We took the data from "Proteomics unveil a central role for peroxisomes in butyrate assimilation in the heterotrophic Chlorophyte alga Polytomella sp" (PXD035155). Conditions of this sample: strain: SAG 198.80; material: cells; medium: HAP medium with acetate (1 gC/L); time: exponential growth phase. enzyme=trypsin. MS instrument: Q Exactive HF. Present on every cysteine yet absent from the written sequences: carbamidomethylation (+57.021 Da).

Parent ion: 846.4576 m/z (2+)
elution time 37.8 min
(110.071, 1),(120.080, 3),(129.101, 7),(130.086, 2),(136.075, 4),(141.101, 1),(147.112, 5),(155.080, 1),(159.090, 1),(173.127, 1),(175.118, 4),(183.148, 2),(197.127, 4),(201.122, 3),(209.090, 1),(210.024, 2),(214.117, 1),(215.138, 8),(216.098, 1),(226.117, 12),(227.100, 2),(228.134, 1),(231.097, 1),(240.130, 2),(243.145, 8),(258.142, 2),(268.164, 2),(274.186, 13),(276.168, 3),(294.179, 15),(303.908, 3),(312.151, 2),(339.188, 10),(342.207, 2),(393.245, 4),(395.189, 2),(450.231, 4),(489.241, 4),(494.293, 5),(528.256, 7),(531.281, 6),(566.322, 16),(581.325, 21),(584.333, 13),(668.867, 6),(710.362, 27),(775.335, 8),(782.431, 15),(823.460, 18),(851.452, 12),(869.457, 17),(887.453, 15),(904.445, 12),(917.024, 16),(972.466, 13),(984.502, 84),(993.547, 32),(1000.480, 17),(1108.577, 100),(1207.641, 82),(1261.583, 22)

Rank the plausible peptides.
EINKVN(+0.98)GIIESTVFK, almost certain

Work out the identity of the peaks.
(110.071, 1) ?,(120.080, 3) F immonium,(129.101, 7) y1-H2O+,(130.086, 2) y1-NH3+,(136.075, 4) ?,(141.101, 1) ?,(147.112, 5) y1+,(155.080, 1) ?,(159.090, 1) ?,(173.127, 1) int. TV-CO,(175.118, 4) ?,(183.148, 2) ?,(197.127, 4) ?,(201.122, 3) int. TV,(209.090, 1) ?,(210.024, 2) ?,(214.117, 1) ?,(215.138, 8) a2+,(216.098, 1) ?,(226.117, 12) ?,(227.100, 2) ?,(228.134, 1) ?,(231.097, 1) ?,(240.130, 2) ?,(243.145, 8) ?,(258.142, 2) ?,(268.164, 2) ?,(274.186, 13) ?,(276.168, 3) y2-H2O+,(294.179, 15) y2+,(303.908, 3) ?,(312.151, 2) ?,(339.188, 10) ?,(342.207, 2) int. NKV,(393.245, 4) y3+,(395.189, 2) ?,(450.231, 4) ?,(489.241, 4) ?,(494.293, 5) y4+,(528.256, 7) ?,(531.281, 6) ?,(566.322, 16) b5-H2O+,(581.325, 21) y5+,(584.333, 13) b5+,(668.867, 6) ?,(710.362, 27) y6+,(775.335, 8) ?,(782.431, 15) ?,(823.460, 18) y7+,(851.452, 12) b8-H2O+,(869.457, 17) b8+,(887.453, 15) ?,(904.445, 12) ?,(917.024, 16) ?,(972.466, 13) ?,(984.502, 84) ?,(993.547, 32) y9+,(1000.480, 17) ?,(1108.577, 100) y10+,(1207.641, 82) y11+,(1261.583, 22) ?

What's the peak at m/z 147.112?
Ion: y1+. m/z: 147.112. Corresponds to the last residue (K), charge 1+.